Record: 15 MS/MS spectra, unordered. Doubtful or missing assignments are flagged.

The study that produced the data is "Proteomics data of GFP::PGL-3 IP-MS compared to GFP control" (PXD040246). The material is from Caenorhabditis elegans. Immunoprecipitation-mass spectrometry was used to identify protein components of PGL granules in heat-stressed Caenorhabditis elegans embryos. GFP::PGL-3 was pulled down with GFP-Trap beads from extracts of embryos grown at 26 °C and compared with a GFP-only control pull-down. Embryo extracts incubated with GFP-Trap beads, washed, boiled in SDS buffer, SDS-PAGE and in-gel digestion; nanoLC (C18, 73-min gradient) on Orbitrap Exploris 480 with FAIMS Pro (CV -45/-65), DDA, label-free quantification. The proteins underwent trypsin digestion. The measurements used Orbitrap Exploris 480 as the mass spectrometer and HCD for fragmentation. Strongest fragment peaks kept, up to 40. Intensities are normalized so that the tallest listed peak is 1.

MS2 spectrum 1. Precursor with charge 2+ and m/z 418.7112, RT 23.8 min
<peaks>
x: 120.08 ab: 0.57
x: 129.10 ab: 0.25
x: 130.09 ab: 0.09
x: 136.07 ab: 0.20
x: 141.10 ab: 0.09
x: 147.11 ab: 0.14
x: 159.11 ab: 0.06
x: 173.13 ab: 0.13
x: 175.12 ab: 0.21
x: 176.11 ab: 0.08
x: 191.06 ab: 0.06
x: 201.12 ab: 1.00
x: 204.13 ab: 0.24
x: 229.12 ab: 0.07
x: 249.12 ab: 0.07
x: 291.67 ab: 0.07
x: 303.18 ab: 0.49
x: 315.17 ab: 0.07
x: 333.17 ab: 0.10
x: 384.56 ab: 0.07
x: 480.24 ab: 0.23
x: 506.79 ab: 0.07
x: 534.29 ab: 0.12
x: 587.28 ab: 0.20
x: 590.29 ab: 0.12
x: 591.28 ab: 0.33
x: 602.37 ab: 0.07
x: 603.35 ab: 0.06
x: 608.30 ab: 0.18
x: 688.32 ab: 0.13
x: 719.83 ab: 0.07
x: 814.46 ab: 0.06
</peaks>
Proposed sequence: DLQFEGK [90%]
PTMs: none | Calculated monoisotopic mass: 835.4076 Da | Protein match: Succinate--CoA ligase [GDP-forming] subunit beta, mitochondrial (sucg-1, P53589) | Residues: 194-200 | Measured neutral mass: 835.408 Da | Order not fixed by the main ion series: D1-L2
Peak identities: F immonium (120.08); y1-H2O (129.10); y1-NH3 (130.09); y1 (147.11); a2 (201.12); y2 (204.13); b2 (229.12); y3-H2O (315.17); y3 (333.17); y4 (480.24); y5-H2O (590.29); y5-NH3 (591.28); y5 (608.30)

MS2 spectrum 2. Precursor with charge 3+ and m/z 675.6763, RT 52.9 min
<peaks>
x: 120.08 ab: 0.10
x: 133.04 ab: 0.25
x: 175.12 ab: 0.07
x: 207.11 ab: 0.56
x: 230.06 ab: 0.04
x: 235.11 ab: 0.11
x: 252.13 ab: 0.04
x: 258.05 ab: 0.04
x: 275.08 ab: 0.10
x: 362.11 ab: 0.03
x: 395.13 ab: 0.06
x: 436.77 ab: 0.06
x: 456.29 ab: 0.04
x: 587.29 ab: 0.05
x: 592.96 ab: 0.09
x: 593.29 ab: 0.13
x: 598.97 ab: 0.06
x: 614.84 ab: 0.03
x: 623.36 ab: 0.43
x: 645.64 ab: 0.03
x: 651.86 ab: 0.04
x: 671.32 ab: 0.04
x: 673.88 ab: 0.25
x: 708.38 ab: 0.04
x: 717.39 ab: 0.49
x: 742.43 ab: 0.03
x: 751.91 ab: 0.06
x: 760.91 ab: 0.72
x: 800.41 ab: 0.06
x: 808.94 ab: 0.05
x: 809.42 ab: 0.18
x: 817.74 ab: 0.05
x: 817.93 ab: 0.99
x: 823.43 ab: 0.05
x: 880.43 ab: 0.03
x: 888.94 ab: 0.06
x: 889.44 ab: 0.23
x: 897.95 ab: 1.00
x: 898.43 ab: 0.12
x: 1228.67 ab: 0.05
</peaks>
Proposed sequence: no peptide assigned
Measured neutral mass: 2024.007 Da

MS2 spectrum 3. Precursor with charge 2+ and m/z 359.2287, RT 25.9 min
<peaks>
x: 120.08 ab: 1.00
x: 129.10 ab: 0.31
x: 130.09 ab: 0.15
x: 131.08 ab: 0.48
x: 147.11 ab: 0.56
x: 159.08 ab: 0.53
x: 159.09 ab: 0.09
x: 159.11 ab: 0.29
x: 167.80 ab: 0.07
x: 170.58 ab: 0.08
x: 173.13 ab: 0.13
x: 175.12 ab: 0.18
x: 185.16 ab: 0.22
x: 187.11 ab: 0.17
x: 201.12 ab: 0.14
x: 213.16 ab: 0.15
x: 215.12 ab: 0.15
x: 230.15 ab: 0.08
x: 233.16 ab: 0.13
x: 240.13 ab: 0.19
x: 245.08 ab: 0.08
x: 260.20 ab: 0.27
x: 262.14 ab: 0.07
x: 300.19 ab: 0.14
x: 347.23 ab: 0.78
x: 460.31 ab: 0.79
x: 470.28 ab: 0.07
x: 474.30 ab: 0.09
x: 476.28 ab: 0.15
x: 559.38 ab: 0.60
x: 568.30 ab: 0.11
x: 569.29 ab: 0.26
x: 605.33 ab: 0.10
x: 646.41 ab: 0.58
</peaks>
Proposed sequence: ASVISLK [98%]
PTMs: none | Calculated monoisotopic mass: 716.4432 Da | Protein match: F-box domain-containing protein (CELE_T10E9.1, O01606) | Residues: 230-236 | Measured neutral mass: 716.443 Da | Order not fixed by the main ion series: none
Peak identities: y1-H2O (129.10); y1-NH3 (130.09); a2 (131.08); y1 (147.11); b2 (159.08); SV-CO internal (159.11); IS-CO internal (173.13); VI-CO internal (185.16); SV internal (187.11); IS internal (201.12); VI internal (213.16); a3 (230.15); b3-H2O (240.13); y2 (260.20); SVI internal (300.19); y3 (347.23); y4 (460.31); y5 (559.38); y6 (646.41)

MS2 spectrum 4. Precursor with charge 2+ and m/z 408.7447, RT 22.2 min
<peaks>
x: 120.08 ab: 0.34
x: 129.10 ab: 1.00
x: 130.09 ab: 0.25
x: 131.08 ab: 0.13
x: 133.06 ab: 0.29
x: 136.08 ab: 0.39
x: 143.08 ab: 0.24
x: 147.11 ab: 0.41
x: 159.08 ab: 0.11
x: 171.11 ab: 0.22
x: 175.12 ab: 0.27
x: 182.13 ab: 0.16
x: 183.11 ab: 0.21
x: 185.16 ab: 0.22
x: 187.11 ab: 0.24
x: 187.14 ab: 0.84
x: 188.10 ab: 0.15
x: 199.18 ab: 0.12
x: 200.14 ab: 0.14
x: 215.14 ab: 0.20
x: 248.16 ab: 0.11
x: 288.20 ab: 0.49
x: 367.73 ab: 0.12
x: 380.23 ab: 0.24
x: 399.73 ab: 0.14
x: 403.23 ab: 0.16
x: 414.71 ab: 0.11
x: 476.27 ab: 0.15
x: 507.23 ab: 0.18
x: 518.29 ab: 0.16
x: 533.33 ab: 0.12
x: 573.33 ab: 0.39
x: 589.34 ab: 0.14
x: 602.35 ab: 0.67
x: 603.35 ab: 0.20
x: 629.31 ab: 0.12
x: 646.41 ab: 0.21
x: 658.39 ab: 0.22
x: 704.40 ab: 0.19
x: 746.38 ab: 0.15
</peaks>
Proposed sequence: unknown
Measured neutral mass: 815.475 Da

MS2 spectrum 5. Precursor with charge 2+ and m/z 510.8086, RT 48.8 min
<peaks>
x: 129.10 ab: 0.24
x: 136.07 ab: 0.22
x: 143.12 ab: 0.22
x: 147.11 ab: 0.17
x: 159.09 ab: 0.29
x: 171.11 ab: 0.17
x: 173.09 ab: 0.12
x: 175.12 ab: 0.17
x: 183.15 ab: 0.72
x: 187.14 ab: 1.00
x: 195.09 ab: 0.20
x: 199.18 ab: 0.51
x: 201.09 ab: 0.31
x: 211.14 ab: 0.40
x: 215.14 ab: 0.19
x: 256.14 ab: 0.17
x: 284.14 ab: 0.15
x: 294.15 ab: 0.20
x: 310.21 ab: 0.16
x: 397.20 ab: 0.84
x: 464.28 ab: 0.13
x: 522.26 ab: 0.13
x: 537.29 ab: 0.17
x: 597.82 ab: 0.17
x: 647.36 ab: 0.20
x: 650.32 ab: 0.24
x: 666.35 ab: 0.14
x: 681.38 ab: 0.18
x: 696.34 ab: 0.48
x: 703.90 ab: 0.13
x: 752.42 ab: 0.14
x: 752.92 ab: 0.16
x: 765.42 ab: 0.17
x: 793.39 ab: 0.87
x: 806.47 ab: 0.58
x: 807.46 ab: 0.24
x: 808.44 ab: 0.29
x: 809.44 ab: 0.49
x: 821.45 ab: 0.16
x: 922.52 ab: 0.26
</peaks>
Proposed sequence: TLTQIFGIK [45%]
Measured neutral mass: 1019.603 Da
Peak identities: y1-H2O (129.10); y1 (147.11); a2 (187.14); b2 (215.14); y4 (464.28); y7 (806.47)

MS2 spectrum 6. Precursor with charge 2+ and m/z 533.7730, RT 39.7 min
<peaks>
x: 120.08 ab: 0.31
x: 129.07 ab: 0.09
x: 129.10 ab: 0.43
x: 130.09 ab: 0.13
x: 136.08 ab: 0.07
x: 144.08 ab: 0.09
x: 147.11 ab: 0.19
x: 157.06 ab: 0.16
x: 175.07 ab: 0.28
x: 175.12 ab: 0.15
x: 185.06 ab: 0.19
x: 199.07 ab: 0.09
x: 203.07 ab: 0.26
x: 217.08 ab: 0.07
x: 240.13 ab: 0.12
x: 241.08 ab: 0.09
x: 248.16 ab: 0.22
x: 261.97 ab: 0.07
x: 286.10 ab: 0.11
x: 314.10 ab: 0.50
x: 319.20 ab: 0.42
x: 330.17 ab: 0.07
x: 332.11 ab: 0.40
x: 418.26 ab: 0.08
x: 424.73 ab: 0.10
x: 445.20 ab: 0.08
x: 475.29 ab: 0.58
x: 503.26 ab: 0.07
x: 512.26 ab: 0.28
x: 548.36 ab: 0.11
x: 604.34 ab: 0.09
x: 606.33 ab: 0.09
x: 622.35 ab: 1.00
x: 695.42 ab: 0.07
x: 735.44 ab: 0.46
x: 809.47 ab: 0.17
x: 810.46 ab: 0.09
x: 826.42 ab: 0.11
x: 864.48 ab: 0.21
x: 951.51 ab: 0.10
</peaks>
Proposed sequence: unassigned
Measured neutral mass: 1065.531 Da

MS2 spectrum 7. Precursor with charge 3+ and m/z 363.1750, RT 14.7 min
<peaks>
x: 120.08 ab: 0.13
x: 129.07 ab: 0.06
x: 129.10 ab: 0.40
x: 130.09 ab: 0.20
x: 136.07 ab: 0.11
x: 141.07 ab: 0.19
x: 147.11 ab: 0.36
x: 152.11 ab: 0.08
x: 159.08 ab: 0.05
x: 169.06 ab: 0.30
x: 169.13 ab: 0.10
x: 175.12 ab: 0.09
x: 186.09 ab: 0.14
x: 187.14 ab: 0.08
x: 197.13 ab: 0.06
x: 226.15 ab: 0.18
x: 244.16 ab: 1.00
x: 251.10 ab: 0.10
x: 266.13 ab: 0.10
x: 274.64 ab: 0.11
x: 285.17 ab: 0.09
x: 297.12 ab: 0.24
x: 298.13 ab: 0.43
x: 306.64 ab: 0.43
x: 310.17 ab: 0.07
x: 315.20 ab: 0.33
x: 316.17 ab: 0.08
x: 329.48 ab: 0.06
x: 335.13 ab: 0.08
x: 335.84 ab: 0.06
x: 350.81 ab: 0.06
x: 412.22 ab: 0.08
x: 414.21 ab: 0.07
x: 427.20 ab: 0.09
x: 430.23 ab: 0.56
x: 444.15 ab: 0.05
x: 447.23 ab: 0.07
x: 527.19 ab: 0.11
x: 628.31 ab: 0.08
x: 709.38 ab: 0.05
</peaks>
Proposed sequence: no reliable match
Measured neutral mass: 1086.503 Da

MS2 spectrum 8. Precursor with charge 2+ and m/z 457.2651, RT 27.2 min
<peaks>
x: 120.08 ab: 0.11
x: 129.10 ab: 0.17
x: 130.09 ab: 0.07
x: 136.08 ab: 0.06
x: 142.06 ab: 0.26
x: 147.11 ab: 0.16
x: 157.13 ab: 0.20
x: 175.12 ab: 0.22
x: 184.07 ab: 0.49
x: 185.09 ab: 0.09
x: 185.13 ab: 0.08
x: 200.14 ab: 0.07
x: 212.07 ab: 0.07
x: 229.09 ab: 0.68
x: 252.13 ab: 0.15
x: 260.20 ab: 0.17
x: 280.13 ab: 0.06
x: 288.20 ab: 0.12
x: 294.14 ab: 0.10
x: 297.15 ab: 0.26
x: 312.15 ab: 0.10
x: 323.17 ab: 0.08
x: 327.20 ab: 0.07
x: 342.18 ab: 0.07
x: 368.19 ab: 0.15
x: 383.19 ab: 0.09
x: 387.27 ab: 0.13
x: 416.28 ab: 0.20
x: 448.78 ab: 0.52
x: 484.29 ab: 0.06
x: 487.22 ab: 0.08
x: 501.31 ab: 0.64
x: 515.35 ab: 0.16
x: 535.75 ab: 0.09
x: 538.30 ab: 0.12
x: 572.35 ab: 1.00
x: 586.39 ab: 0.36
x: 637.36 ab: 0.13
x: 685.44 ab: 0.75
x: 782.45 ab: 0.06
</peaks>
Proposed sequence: NNLAAAIAR [80%]
Measured neutral mass: 912.516 Da
Peak identities: LA-CO internal (157.13); y1 (175.12); LA internal (185.13); b2-NH3 (212.07); b2 (229.09); LAAA internal (327.20); b3 (342.18); y5-NH3 (484.29); y5 (501.31); y6 (572.35); y7 (685.44); y8-NH3 (782.45)

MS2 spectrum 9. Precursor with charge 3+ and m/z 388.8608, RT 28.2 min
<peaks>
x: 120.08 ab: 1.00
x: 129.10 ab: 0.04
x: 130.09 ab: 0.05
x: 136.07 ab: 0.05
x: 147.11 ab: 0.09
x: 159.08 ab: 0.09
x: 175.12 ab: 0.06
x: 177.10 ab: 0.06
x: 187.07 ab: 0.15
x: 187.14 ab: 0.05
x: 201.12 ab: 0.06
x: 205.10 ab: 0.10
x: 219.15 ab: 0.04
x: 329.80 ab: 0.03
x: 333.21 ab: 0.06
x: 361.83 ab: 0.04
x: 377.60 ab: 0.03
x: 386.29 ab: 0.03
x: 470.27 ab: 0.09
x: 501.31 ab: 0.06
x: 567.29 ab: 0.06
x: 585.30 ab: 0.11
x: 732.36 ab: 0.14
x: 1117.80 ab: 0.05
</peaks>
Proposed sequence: FGEVFDHSVK [98%]
PTMs: none | Calculated monoisotopic mass: 1163.5611 Da | Protein match: C3H1-type domain-containing protein (rbm-26, A0A2K5ATS7) | Residues: 635-644 | Measured neutral mass: 1163.561 Da | Order not fixed by the main ion series: F1-G2, E3-V4, S8-V9
Peak identities: F immonium (120.08); y1-H2O (129.10); y1-NH3 (130.09); y1 (147.11); GE-CO internal (159.08); a2 (177.10); GE internal (187.07); b2 (205.10); y3 (333.21); y4 (470.27); y5 (585.30); y6 (732.36)

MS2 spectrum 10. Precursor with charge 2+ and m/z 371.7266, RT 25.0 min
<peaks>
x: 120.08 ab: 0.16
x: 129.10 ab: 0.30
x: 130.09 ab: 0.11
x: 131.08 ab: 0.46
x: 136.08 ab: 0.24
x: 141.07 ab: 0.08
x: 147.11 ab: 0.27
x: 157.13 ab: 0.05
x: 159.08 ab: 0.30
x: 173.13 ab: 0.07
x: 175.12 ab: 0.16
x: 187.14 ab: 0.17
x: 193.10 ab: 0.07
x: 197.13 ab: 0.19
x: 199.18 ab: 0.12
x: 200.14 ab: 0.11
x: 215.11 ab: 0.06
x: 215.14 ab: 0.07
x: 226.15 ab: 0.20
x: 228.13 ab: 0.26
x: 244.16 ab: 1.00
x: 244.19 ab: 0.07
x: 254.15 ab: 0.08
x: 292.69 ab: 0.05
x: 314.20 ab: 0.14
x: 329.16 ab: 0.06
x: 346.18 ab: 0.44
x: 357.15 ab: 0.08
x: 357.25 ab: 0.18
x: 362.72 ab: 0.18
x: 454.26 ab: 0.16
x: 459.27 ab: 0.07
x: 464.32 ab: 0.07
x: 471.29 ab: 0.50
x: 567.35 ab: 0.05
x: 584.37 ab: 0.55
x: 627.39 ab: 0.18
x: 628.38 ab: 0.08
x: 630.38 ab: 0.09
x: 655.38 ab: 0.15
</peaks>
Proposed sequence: GTINLPK [90%]
PTMs: none | Calculated monoisotopic mass: 741.4385 Da | Protein match: Dual specificity mitogen-activated protein kinase kinase mek-2 (mek-2, Q10664) | Residues: 378-384 | Measured neutral mass: 741.439 Da | Order not fixed by the main ion series: G1-T2
Peak identities: y1-H2O (129.10); y1-NH3 (130.09); a2 (131.08); b2-H2O (141.07); y1 (147.11); b2 (159.08); TI-CO internal (187.14); TI-H2O internal (197.13); IN-CO internal (200.14); TI internal (215.14); y2-H2O (226.15); IN internal (228.13); y2 (244.16); b3-H2O (254.15); y5(2+) (292.69); y3 (357.25); precursor-H2O(2+) (362.72); y4-NH3 (454.26); y4 (471.29); y5-NH3 (567.35); y5 (584.37)

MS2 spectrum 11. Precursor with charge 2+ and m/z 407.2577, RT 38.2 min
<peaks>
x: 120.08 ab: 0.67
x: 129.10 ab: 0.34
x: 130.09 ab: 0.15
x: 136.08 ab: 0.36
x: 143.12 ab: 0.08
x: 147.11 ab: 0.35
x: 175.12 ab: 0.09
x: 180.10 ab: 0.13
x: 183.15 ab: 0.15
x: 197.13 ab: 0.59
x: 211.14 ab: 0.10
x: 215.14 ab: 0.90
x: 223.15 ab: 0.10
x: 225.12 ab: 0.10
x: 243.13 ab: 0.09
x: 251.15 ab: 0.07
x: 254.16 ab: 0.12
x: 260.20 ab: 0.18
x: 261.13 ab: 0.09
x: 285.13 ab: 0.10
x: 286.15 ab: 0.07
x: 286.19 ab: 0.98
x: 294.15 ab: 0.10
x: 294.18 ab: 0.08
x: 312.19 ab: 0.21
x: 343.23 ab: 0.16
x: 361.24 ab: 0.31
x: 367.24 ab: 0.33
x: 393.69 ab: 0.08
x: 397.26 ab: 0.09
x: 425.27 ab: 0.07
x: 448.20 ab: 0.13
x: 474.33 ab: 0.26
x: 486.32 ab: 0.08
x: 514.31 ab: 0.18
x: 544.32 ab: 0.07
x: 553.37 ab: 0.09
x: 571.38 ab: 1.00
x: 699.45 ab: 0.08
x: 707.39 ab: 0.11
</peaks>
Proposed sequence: ELPLTLK [90%]
PTMs: none | Calculated monoisotopic mass: 812.5008 Da | Protein match: THO complex subunit 2 (CELE_T21B10.3, Q22624) | Residues: 146-152 | Measured neutral mass: 812.501 Da | Order not fixed by the main ion series: E1-L2
Peak identities: y1-H2O (129.10); y1-NH3 (130.09); y1 (147.11); LP-CO internal (183.15); LP internal (211.14); a2 (215.14); b2-H2O (225.12); b2 (243.13); y2 (260.20); y5(2+) (286.19); a3 (312.19); y3-H2O (343.23); y3 (361.24); LPLT internal (425.27); y4 (474.33); y5-H2O (553.37); y5 (571.38)

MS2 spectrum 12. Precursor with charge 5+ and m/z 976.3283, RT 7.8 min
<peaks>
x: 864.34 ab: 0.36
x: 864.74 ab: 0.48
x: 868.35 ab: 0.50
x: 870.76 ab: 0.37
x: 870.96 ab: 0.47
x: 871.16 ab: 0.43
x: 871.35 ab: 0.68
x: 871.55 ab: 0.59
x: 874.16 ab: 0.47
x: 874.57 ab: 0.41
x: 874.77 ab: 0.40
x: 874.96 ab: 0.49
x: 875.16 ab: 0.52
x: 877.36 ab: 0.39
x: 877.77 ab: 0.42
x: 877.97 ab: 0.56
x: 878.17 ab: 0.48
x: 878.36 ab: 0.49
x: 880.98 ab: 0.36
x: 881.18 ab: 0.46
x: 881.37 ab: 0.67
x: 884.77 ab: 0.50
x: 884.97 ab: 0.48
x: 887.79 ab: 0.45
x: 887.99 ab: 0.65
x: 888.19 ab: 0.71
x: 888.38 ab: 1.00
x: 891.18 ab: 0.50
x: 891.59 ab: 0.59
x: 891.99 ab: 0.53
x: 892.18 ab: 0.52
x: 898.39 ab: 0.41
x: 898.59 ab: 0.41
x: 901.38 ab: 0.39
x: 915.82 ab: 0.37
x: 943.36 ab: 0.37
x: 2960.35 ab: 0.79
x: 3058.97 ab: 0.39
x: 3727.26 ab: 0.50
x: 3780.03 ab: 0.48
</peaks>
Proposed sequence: unidentified
Measured neutral mass: 4876.605 Da

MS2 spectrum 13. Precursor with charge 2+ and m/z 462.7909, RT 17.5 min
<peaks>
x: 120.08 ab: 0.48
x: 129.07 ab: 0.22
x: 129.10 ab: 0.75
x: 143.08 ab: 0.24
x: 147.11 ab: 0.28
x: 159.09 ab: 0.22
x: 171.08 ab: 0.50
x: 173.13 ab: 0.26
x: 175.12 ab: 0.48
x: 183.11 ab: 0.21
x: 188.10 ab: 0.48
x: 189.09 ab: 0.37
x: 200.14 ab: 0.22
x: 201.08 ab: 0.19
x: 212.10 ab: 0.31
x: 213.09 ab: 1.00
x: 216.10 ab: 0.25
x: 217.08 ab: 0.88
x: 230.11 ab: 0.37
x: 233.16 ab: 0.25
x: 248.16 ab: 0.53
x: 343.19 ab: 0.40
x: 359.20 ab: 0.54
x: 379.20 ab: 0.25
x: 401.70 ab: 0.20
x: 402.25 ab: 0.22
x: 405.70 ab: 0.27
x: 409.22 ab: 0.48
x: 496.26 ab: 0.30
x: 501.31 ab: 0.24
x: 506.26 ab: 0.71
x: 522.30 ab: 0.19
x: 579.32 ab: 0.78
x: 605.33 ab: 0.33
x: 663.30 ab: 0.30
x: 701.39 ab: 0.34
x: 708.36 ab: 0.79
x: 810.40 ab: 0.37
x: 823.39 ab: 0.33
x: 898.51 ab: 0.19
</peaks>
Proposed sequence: unassigned
Measured neutral mass: 923.567 Da

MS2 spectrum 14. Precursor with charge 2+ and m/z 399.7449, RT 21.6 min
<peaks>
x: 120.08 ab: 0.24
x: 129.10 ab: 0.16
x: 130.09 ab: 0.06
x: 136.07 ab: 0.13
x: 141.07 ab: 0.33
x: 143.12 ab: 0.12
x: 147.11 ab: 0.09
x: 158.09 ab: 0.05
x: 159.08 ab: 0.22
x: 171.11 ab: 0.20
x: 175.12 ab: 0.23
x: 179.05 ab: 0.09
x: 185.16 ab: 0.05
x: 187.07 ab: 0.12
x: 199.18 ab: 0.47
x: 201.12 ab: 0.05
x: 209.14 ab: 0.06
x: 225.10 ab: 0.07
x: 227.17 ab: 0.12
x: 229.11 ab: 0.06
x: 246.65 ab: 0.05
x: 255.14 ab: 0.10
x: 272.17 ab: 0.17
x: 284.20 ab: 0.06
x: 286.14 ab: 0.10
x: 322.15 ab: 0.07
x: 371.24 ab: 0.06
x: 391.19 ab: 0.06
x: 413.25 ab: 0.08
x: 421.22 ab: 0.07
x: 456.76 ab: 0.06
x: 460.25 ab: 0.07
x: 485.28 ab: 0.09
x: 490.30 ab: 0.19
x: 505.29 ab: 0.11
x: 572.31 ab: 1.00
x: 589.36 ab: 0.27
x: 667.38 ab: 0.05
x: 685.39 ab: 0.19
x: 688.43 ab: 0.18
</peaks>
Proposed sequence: LLSNVPR [95%]
PTMs: none | Calculated monoisotopic mass: 797.4759 Da | Protein match: Mitochondrial Ribosomal Protein, Small (mrps-28, Q9XWP0) | Residues: 140-146 | Measured neutral mass: 797.475 Da | Order not fixed by the main ion series: none
Peak identities: y1-NH3 (158.09); y1 (175.12); a2 (199.18); LS internal (201.12); b2 (227.17); y2-NH3 (255.14); y2 (272.17); y3 (371.24); y4 (485.28); y5 (572.31); y6-H2O (667.38); y6 (685.39)

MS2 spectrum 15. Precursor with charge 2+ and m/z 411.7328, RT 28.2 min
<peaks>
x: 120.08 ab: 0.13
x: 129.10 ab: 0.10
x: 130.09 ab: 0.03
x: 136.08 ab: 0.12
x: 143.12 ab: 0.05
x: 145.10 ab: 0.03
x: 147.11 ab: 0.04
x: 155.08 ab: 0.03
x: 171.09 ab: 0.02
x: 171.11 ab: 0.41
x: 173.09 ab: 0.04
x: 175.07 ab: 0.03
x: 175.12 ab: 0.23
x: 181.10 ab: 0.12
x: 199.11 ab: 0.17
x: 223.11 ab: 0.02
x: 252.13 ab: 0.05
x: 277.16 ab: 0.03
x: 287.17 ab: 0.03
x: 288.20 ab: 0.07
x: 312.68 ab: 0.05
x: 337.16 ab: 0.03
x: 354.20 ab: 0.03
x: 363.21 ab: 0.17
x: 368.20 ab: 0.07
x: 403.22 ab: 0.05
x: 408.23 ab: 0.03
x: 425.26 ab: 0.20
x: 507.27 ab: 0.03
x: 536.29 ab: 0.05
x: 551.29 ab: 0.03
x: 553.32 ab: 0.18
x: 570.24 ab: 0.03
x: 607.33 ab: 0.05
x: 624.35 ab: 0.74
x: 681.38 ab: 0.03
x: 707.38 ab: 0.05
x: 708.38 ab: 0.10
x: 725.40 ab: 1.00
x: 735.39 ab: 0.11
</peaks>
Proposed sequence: unidentified
Measured neutral mass: 821.451 Da